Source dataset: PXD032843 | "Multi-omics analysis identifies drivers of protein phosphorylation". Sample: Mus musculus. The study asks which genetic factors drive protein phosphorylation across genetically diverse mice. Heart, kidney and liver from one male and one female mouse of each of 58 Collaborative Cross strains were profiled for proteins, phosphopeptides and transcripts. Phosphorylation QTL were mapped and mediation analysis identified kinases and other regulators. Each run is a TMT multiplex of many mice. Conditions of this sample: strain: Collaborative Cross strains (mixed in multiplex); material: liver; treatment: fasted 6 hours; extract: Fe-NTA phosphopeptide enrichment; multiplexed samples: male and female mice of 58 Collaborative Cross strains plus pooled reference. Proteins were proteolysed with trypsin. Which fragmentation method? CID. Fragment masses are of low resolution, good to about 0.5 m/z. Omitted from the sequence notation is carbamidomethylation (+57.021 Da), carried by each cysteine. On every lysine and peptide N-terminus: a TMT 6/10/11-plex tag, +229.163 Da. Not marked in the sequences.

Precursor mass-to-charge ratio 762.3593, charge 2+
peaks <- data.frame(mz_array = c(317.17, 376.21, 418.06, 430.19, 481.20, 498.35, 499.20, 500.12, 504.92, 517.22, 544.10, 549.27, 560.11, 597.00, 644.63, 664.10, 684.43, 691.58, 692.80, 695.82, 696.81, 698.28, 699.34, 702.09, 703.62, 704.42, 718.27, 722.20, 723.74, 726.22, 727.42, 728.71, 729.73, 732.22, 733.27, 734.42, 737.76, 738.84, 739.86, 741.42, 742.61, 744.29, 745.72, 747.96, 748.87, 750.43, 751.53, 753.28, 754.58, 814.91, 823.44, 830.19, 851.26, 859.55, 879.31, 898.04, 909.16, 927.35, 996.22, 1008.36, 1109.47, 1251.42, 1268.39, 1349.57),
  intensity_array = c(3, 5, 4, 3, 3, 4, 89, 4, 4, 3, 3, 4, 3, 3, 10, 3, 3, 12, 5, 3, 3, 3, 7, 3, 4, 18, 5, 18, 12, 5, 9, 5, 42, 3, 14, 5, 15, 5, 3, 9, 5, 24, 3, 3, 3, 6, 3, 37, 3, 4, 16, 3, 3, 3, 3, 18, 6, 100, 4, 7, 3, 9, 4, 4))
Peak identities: {"317.17": "b1", "418.06": "y3", "430.19": "b2", "499.20": "b3-H3PO4", "500.12": "b3-H3PO4 13C", "733.27": "y5", "734.42": "y5 13C", "753.28": "parent-H2O^2", "879.31": "b6-H3PO4", "927.35": "y7", "1008.36": "b7-H3PO4", "1109.47": "y9-H3PO4", "1251.42": "b9-H3PO4", "1349.57": "b9"}
Potential peptides: {"SLS(+79.97)PPWEQDR": "99%"}
Molecular formula: C61[13C]4H100N16[15N]O23P
Mass error: +1.3 ppm
Bond coverage: 6 of 9
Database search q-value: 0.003
From protein: Melanoma inhibitory activity protein 2 (Mia2, Q91ZV0)
Taxon: Mus musculus